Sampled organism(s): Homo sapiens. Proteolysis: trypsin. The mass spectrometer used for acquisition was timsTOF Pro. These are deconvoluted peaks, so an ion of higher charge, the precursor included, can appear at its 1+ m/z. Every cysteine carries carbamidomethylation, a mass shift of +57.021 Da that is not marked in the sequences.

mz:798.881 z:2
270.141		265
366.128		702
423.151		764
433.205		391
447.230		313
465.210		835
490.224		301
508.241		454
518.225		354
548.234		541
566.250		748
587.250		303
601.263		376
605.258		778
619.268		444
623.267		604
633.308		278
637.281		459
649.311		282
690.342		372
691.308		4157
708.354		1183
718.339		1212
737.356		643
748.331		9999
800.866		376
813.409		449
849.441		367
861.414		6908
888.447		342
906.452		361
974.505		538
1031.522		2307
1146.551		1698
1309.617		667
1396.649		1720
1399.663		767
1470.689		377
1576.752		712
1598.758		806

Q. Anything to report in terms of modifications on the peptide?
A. Yes. On the peptide: deamidation on N5.

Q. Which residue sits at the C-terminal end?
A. That is lysine (K).

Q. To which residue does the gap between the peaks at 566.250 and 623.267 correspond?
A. The gap equals 57.017 and corresponds to glycine (G), which has a residue mass of 57.021.

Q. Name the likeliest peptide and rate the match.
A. TVSYN[Deamidated]GILGPECGTK, probability 99%

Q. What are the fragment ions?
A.
y4 465.21
y6 691.31
y7 748.33
y8 861.41
y9 974.51
y10 1031.52
y11 1146.55
y12 1309.62
y13 1396.65
b5 566.25
b6 623.27
b8 849.44
b9 906.45
b3-H2O 270.14
b4-H2O 433.21
b5-H2O 548.23
b6-H2O 605.26
b7-H2O 718.34
b9-H2O 888.45
int SYN[Deamidated] 366.13
int SYN[Deamidated]G 423.15

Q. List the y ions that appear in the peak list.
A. y4, y6, y7, y8, y9, y10, y11, y12 and y13.

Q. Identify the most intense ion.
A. Peak at m/z 748.331, assigned y7: the last 7 residues (GPECGTK), charge 1+.

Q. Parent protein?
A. Protein-glutamine gamma-glutamyltransferase 2 (TGM2, P21980), residues 513 to 527.

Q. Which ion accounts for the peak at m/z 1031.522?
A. The peak at m/z 1031.522 is the ion y10, which here means the last 10 residues (GILGPECGTK), charge 1+.